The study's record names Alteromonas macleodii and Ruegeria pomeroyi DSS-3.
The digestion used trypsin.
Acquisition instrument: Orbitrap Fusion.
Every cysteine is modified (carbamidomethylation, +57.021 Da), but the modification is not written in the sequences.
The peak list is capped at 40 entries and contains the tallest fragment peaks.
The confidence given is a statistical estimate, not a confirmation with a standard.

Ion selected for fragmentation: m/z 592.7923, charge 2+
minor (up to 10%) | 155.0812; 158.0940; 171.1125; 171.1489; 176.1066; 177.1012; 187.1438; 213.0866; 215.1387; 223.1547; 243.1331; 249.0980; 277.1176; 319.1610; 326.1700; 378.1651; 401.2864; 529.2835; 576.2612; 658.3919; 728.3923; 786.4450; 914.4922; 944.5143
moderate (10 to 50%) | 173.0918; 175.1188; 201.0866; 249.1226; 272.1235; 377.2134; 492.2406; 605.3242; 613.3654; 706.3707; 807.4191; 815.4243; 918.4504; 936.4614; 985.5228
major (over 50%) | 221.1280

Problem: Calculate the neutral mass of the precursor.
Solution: Neutral mass = 2 × (m/z − 1.00728) = 1183.570 Da.

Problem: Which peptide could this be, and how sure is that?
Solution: TFETTLDTTR
Certainty: very high
Alternatives: none close

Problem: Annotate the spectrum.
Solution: {"158.09": "y1-17", "175.12": "y1", "187.14": "internal TL-28", "215.14": "internal TL", "221.13": "a2", "249.12": "b2", "277.12": "internal FE", "377.21": "y3", "378.17": "b3", "492.24": "y4", "605.32": "y5", "706.37": "y6", "807.42": "y7", "918.45": "y8-18", "936.46": "y8"}
Apparently also in the isolation window: AEAVSDPDLIR, charge 2, m/z 593.31; its peaks: b2 201.09, b3 272.12, y3 401.29, y5 613.37, y6 728.39, y7 815.42, y8 914.49, y9 985.52